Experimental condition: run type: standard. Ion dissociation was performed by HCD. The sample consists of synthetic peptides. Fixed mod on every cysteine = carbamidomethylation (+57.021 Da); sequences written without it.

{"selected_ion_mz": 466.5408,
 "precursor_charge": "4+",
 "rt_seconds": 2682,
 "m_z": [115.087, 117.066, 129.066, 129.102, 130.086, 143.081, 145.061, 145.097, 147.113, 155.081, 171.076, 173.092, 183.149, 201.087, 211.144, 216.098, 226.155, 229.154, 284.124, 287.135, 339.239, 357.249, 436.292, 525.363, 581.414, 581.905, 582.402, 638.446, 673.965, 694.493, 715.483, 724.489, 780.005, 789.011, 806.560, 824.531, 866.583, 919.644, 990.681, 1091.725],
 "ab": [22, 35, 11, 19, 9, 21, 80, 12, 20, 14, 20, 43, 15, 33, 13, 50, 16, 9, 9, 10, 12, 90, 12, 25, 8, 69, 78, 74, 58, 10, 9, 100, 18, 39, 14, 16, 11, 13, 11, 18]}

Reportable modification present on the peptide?
None.

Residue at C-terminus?
Lysine, symbol K.

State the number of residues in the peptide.
The peptide is 18 residues long.

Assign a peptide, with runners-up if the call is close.
SGAAETALLVRVLPKPLK
Confidence: 99%

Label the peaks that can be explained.
| m/z | ion |
|---|---|
| 115.087 | int AA-CO |
| 117.066 | a2 |
| 129.066 | int GA |
| 129.102 | y1-H2O |
| 130.086 | y1-NH3 |
| 143.081 | int AA |
| 145.061 | b2 |
| 145.097 | int TA-CO |
| 147.113 | y1 |
| 155.081 | int TA-H2O |
| 173.092 | int TA |
| 183.149 | int LP-CO |
| 201.087 | int AE |
| 211.144 | int LP |
| 216.098 | b3 |
| 226.155 | int PK |
| 287.135 | b4 |
| 339.239 | y3-H2O |
| 357.249 | y3 |
| 436.292 | int LPKP |
| 525.363 | y9++ |
| 581.905 | y10++ |
| 582.402 | y5 |
| 638.446 | y11++ |
| 673.965 | y12++ |
| 715.483 | y13-H2O++ |
| 724.489 | y13++ |
| 780.005 | y14-H2O++ |
| 789.011 | y14++ |
| 824.531 | y15++ |

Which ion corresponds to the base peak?
Assignment for m/z 724.489: y13++, i.e. the last 13 residues (TALLVRVLPKPLK), charge 2+.

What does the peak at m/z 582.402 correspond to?
m/z 582.402 represents y5, namely the last 5 residues (PKPLK), charge 1+.

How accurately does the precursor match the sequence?
With a calculated m/z of 466.5411, the error comes to -0.7 ppm.

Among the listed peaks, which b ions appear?
b2, b3 and b4.